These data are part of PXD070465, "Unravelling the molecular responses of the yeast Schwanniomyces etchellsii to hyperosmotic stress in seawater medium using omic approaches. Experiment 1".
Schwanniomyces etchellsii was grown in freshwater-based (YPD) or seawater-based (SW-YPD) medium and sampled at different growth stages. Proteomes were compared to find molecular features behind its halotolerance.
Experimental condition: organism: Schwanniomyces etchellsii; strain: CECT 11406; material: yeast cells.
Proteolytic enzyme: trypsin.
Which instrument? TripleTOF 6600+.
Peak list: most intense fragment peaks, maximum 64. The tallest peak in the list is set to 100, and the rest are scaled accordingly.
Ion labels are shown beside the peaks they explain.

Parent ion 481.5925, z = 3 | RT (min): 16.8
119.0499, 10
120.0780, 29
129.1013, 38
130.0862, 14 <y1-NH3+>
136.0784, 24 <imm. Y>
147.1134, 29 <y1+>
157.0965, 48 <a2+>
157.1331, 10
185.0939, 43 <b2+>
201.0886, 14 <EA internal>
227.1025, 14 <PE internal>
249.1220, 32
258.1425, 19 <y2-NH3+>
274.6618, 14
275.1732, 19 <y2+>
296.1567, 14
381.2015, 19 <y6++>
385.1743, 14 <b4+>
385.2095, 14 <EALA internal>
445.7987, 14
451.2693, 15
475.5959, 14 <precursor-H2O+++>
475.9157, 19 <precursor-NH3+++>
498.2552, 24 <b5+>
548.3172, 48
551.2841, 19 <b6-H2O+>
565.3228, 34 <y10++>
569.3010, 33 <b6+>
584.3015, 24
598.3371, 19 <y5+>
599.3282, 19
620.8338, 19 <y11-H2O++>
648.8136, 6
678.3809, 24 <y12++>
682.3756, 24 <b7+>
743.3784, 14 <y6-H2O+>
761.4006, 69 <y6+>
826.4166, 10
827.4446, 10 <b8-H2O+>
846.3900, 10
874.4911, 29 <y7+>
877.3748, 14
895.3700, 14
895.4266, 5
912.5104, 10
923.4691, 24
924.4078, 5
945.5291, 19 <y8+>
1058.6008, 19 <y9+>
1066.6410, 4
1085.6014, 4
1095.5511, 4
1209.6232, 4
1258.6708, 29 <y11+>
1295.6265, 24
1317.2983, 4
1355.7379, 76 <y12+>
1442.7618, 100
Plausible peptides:
1. SPEALAIYSHVQK (99%)
Matched intensity: 60% | Cleavages seen: 10 of 12 | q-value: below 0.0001 | Measured neutral mass: 1441.756 Da | Order not shown by the fragments: S9-V11